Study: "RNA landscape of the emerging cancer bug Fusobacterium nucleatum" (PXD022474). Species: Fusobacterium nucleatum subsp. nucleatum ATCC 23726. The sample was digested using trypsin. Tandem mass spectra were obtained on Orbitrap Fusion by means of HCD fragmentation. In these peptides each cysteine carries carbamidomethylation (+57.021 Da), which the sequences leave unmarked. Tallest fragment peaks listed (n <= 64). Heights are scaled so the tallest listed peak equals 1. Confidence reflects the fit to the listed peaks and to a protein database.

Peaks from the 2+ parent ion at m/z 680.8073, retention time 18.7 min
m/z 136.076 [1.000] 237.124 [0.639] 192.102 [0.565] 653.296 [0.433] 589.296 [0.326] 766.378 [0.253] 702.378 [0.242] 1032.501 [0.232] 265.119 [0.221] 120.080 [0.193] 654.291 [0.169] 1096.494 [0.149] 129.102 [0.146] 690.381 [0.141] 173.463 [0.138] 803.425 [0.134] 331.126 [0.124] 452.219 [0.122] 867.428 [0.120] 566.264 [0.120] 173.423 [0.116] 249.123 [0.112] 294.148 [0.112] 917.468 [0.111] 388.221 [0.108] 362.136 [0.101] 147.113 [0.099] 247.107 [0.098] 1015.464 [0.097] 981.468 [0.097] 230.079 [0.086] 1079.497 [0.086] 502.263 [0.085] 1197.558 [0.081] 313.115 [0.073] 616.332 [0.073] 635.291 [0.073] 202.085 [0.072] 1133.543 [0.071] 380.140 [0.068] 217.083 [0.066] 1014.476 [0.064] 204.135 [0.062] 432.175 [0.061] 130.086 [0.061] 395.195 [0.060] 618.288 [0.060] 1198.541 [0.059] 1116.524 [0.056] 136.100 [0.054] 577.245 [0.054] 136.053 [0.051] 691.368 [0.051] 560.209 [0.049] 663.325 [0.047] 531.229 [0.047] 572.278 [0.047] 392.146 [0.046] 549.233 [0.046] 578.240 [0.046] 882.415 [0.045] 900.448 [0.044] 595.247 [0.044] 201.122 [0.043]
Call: YTDNTLSNGTM(ox)K - very high, 99%
Modified residues: oxidation on M11 | Molecular formula: C55H89N15O23S | Calculated mass: 1359.5976 Da | Error: +1.8 ppm | Share of listed intensity explained: 69% | Protein match: MORN repeat protein (HMPREF0397_2085, D5RFV0) | Neutral mass: 1359.600 Da | Stretches of unproven order: none
What each peak is:
* 129.102 = y1-H2O
* 130.086 = y1-NH3
* 136.076 = imm. Y
* 147.113 = y1
* 201.122 = int LS
* 217.083 = int TD
* 230.079 = int DN
* 237.124 = a2
* 247.107 = b2-H2O
* 265.119 = b2
* 294.148 = y2
* 313.115 = int TDN-H2O
* 331.126 = int TDN
* 362.136 = b3-H2O
* 380.140 = b3
* 388.221 = y4-CH4SO
* 395.195 = y3
* 432.175 = int TDNT
* 452.219 = y4
* 502.263 = y5-CH4SO
* 549.233 = y5-NH3
* 566.264 = y5
* 589.296 = y6-CH4SO
* 635.291 = y6-H2O
* 653.296 = y6
* 702.378 = y7-CH4SO
* 766.378 = y7
* 803.425 = y8-CH4SO
* 867.428 = y8
* 917.468 = y9-CH4SO
* 981.468 = y9
* 1032.501 = y10-CH4SO
* 1096.494 = y10
* 1133.543 = y11-CH4SO
* 1197.558 = y11